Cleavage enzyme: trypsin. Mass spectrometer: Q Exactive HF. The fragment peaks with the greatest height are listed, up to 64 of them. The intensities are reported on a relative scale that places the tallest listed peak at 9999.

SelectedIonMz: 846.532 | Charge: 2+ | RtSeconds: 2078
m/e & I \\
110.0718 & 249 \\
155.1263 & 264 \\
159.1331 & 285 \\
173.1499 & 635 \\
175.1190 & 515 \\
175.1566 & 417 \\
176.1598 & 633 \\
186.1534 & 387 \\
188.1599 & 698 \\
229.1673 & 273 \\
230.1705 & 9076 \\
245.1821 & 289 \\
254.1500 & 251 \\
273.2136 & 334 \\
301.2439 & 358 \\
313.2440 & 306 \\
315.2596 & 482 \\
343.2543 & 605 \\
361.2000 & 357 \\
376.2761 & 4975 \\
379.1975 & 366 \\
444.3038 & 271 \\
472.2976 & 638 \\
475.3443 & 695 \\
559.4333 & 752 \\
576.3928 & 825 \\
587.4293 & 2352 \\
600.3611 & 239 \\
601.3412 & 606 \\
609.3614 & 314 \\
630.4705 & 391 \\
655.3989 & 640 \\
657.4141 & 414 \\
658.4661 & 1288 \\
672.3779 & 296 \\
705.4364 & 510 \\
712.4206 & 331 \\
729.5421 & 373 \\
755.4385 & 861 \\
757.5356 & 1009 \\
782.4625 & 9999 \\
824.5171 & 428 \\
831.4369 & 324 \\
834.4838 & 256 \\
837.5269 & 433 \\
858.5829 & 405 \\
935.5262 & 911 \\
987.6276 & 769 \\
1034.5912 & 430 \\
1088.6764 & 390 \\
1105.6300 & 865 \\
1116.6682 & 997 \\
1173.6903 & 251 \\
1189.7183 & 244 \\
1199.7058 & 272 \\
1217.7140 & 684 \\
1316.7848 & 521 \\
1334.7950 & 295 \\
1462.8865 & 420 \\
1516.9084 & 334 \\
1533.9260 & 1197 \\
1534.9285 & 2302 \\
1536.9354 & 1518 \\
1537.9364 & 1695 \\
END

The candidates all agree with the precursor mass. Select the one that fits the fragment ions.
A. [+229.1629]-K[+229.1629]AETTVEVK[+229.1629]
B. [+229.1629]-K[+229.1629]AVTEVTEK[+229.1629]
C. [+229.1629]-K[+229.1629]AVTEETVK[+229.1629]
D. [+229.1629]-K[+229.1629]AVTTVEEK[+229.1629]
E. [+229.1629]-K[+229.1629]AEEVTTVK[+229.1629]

Pick C, [+229.1629]-K[+229.1629]AVTEETVK[+229.1629]. Ion types: b and y; matched: 10 for A, 12 for B, 17 for C, 10 for D and 11 for E.

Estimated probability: 99%
Fragment assignments: cleaved tag (230.1705) | y1 (376.2761) | y2 (475.3443) | a1 (559.4333) | y3 (576.3928) | b1 (587.4293) | b7-H2O²⁺ (600.3611) | b7²⁺ (609.3614) | a2 (630.4705) | b2 (658.4661) | y4 (705.4364) | a3 (729.5421) | b3 (757.5356) | y5 (834.4838) | precursor-H2O²⁺ (837.5269) | b4 (858.5829) | y6 (935.5262) | b5 (987.6276) | y7 (1034.5912) | a6 (1088.6764) | y8 (1105.6300) | b6 (1116.6682) | a7 (1189.7183) | b7-H2O (1199.7058) | b7 (1217.7140) | b8 (1316.7848)